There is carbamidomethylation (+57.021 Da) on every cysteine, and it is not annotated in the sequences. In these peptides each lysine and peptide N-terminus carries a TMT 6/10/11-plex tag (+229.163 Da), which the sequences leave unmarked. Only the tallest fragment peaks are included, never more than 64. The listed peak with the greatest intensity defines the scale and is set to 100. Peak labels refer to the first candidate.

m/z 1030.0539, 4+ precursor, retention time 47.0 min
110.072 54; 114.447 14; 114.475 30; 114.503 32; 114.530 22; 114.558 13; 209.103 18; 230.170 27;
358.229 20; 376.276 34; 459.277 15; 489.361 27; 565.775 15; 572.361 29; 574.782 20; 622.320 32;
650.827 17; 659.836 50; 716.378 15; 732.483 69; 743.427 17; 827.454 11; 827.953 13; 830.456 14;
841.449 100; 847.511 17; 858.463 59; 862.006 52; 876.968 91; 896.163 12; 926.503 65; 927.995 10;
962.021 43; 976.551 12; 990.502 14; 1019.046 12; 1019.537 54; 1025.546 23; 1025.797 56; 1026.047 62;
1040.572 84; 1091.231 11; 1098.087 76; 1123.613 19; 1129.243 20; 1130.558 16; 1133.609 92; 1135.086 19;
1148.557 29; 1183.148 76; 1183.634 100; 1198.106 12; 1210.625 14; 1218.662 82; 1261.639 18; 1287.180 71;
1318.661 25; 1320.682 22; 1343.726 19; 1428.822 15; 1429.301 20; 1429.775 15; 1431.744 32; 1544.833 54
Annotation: y(1) +K = 376.28, y(2) +L = 489.36, y(5) +GSV = 732.48, y(6) +D = 847.51, y(7) +E = 976.55, y(8) +F = 1123.61, y(11)²⁺ +KLE = 862.01, y(14)²⁺ +NQD = 1040.57, y(15)²⁺ +N[Deamidated] = 1098.09, y(16)²⁺ +A = 1133.61, y(17)²⁺ +V = 1183.15, y(18)²⁺ +A = 1218.66, y(19)²⁺ +H = 1287.18, y(19)³⁺ = 858.46, y(20)²⁺ +I = 1343.73, y(20)³⁺ = 896.16, b(1) +Q = 358.23, b(2) +T = 459.28, b(3) +I = 572.36, b(5) +GN = 743.43, b(6) +S = 830.46, b(9) +CGT = 1148.56, b(10) +I = 1261.64, b(11) +G = 1318.66, b(12) +L = 1431.74, b(13) +I = 1544.83, b(14)²⁺ +H = 841.45, b(15)²⁺ +A = 876.97, b(16)²⁺ +V = 926.50, b(17)²⁺ +A = 962.02, b(18)²⁺ +N[Deamidated] = 1019.54, b(21)²⁺ +NQD = 1198.11, b(27)³⁺ = 1129.24, b(9)-H2O = 1130.56, p-H2O⁴⁺ = 1025.55, p-NH3⁴⁺ = 1025.80, int HA = 209.10, imm. H = 110.07, intact tag = 230.17, p-NH3⁴⁺ 13C = 1026.05
Plausible peptides: {"QTIGNSCGTIGLIHAVAN[Deamidated]NQDKLEFEDGSVLK": "90%", "QTIGNSCGTIGLIHAVANN[Deamidated]QDKLEFEDGSVLK": "5%"}
The site of the modification is ambiguous.
Modified residues: deamidation on N18; Molecular formula: C170[13C]12H297N44[15N]3O58S; Calculated monoisotopic mass: 4116.1770 Da; Mass error: +2.3 ppm; Source protein: Ubiquitin carboxyl-terminal hydrolase isozyme L1 (Uchl1, Q00981); Location: 84-115; Species: Rattus norvegicus; Neutral mass: 4116.186 Da

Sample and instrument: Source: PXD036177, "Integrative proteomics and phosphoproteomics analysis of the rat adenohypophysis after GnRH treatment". Derived from Rattus norvegicus. Conditions of this sample: material: adenohypophysis; multiplexed conditions: negative control and GnRH (gonadorelin) treated. The digestion used trypsin. Recorded with HCD fragmentation (instrument: Q Exactive HF).